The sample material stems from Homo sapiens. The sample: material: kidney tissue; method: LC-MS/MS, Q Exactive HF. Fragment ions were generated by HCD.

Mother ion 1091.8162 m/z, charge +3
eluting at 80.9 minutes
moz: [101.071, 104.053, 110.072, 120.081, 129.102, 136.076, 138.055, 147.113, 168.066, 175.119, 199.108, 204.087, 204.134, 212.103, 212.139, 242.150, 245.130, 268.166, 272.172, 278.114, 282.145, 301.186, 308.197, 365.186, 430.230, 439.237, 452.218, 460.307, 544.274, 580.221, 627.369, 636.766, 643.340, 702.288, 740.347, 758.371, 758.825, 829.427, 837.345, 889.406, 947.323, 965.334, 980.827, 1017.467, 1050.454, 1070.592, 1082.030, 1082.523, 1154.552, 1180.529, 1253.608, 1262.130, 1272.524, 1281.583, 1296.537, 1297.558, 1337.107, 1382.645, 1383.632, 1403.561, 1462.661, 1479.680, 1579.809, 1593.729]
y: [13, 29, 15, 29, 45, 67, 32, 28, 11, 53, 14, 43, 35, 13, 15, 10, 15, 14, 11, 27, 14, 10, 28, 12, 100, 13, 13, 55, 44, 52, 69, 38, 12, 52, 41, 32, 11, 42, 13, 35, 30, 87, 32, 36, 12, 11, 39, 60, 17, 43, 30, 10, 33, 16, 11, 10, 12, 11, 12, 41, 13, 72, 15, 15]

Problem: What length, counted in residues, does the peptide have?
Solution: A total of 28 residues.

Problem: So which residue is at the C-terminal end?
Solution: Lysine (K).

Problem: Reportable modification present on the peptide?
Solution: Yes, list carbamidomethylation on C4 and carbamidomethylation on C8.

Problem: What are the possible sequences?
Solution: EATC(cam)KDTC(cam)PPLMLYNPTTYQMDVNPEGK, probability 0.90

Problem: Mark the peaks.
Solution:
ion	m/z
y4	430.230
y13	1479.680
imm Y	136.076
y1-H2O	129.102
y5	544.274
y10	1180.529
y13(2+)	740.347
y9	1017.467
y8	889.406
y2	204.134
y7	758.371
imm M	104.053
y1	147.113
PPL internal	308.197
y20(2+)	1154.552
y11	1281.583
y14	1593.729
PPLM internal	439.237
imm Q	101.071
y13-NH3	1462.661
y6	643.340
y12	1382.645